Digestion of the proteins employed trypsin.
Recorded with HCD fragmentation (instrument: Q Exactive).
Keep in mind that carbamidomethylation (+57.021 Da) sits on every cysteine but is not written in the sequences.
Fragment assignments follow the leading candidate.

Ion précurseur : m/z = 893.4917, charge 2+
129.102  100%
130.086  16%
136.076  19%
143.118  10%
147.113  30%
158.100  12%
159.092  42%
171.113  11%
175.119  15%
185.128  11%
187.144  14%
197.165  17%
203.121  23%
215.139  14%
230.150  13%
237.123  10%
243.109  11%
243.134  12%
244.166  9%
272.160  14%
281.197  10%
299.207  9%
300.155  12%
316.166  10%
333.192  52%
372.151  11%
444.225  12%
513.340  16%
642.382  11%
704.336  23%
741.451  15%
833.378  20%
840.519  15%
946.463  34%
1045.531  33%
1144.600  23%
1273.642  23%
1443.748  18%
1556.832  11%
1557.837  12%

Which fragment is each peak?
y1 +K = 147.113, y2 +W = 333.192, y5 +NQE = 704.336, y6 +E = 833.378, y7 +L = 946.463, y8 +V = 1045.531, y9 +V = 1144.600, y10 +E = 1273.642, y12 +GL = 1443.748, y13 +L = 1556.832, b2 +KT = 230.150, b5 +LGL = 513.340, b6 +E = 642.382, b7 +V = 741.451, b8 +V = 840.519, y1-H2O = 129.102, y1-NH3 = 130.086, y2-NH3 = 316.166, y3-H2O = 444.225, LG-CO internal = 143.118, LG internal = 171.113, TL-CO internal = 187.144, TL internal = 215.139, NQ internal = 243.109, LE internal = 243.134, TLG internal = 272.160, GLE internal = 300.155, ENQ internal = 372.151, imm(W) = 159.092, y13 iso1 = 1557.837

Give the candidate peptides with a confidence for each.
{"KTLGLEVVLENQEWK": "99%"}